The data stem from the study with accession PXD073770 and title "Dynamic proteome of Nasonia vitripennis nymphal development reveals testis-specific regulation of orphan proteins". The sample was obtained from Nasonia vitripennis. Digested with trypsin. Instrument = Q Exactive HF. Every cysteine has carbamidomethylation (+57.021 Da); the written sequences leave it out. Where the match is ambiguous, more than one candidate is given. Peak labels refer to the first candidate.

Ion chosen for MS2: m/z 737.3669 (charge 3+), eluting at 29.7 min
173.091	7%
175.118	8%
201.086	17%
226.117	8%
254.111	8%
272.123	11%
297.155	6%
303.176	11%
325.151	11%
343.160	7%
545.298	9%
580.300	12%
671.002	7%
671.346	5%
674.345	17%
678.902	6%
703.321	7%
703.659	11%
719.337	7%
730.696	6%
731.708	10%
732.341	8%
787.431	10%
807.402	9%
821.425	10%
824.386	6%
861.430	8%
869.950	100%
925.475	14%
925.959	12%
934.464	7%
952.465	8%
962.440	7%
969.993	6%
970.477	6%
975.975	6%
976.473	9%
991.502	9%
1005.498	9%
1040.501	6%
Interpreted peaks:
175.118  y1 +R
303.176  y2 +Q
545.298  y4 +IE
674.345  y5 +E
787.431  y6 +I
821.425  y13(2+)
869.950  y14(2+) +P
934.464  y15(2+) +E
969.993  y16(2+) +A
1005.498  y17(2+) +A
201.086  b2 +EA
272.123  b3 +A
343.160  b4 +A
861.430  y14-NH3(2+)
925.475  y15-H2O(2+)
925.959  y15-NH3(2+)
254.111  b3-H2O
325.151  b4-H2O
703.321  b13-H2O(2+)
824.386  b15-H2O(2+)
173.091  a2
Rank 1: EAAAEPPKNEEEKIEIEQR - firm, 99%
Calculated mass: 2209.0863 Da | Precursor error: -3.3 ppm | Share of listed intensity explained: 67% | Bond coverage: 10 of 18 | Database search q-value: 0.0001 | From protein: Arf-GAP domain-containing protein (100119166, A0A7M7IPK8) | Position in protein: 281-299 | Taxon: Nasonia vitripennis | Neutral mass: 2209.079 Da